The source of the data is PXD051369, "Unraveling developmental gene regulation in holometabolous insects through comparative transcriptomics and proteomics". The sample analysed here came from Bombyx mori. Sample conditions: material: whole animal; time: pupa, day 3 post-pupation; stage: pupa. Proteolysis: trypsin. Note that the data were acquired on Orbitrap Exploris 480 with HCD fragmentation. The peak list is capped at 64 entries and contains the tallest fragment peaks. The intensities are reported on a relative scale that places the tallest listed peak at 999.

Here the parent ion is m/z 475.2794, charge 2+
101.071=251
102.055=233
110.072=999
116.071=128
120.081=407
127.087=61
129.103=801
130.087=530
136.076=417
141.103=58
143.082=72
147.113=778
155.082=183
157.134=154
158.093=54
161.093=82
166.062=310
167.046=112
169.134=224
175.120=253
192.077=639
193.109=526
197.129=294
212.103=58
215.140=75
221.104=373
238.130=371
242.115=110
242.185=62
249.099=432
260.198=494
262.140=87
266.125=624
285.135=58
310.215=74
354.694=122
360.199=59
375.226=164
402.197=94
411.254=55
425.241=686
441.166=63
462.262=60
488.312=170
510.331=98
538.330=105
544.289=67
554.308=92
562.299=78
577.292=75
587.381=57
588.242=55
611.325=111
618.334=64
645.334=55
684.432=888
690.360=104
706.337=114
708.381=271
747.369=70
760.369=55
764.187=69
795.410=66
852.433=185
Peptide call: (+57.02)-AHPVLDLK - 0.75; or AH(+57.02)PVLDLK - 0.15
The doubt is over which residue is modified.
Peak annotations (top candidate):
| m/z | ion |
|---|---|
| 147.11 | y1 +K |
| 260.20 | y2 +L |
| 375.23 | y3 +D |
| 488.31 | y4 +L |
| 587.38 | y5 +V |
| 684.43 | y6 +P |
| 411.25 | y7 2+ +H |
| 266.13 | b2 +(+57.02)-AH |
| 690.36 | b6 |
| 129.10 | y1-H2O |
| 130.09 | y1-NH3 |
| 242.19 | y2-H2O |
| 101.07 | a1 |
| 238.13 | a2 |
| 310.22 | internal PVL |
| 425.24 | internal PVLD |
| 538.33 | internal PVLDL |
| 110.07 | Imm-H |